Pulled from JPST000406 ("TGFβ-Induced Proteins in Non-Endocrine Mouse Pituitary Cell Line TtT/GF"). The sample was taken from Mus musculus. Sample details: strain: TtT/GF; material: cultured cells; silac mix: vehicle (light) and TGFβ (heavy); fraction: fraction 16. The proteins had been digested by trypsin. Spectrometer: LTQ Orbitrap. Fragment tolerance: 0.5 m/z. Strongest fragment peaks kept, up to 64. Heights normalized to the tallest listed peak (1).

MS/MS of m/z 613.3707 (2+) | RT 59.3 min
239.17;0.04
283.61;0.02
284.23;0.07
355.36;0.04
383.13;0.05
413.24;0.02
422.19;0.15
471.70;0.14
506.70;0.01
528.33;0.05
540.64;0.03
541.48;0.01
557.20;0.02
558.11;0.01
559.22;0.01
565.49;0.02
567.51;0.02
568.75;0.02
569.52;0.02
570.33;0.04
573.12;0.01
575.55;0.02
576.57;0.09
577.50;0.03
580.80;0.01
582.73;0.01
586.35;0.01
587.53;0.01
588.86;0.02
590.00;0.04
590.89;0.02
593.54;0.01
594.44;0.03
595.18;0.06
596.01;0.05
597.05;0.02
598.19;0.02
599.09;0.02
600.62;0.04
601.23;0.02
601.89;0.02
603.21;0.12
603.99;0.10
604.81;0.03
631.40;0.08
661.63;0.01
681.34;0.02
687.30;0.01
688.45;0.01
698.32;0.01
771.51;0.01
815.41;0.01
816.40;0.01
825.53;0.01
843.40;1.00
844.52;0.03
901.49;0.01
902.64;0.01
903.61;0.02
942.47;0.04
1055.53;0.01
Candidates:
1. GLLVPDHVITR[+6.0201]	moderate, 70%
Explained peaks: 631.40 y5; 843.40 y7; 422.19 y7 2+; 942.47 y8; 471.70 y8 2+; 528.33 y9 2+; 284.23 b3; 383.13 b4; 595.18 b6; 355.36 a4; 844.52 y7 iso1